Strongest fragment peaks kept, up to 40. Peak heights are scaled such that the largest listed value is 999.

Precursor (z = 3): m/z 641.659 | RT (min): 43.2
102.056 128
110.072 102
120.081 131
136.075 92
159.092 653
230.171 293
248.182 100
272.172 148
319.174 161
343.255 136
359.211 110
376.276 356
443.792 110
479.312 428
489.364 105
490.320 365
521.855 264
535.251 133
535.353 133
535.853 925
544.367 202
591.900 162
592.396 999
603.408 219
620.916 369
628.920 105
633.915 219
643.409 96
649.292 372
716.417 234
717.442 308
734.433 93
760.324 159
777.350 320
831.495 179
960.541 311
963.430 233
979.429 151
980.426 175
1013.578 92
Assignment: [+229.1629]-IFINNEWQNSESGR (near certain)
Formula: C81[13C]4H128N23[15N]O27
Backbone bonds with an ion: 9 of 13
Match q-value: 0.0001
Protein: Retinal dehydrogenase 2 (Aldh1a2, Q63639)
Residues: 40-53
Precursor neutral mass: 1921.955 Da
Order not shown by the fragments: S10-E11, S12-R14
Peak identities:
102.056,Imm-E
120.081,Imm-F
159.092,Imm-W
230.171,tag ion
319.174,y3
343.255,b1
490.320,b2
535.251,y5
603.408,b3
649.292,y6
760.324,y7-NH3
777.350,y7
831.495,b5
960.541,b6
963.430,y8

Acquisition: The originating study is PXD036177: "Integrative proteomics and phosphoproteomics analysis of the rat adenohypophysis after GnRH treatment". Source species: Rattus norvegicus. The sample: material: adenohypophysis; multiplexed conditions: negative control and GnRH (gonadorelin) treated. Proteolytic enzyme: trypsin. Recorded with HCD fragmentation (instrument: Q Exactive HF).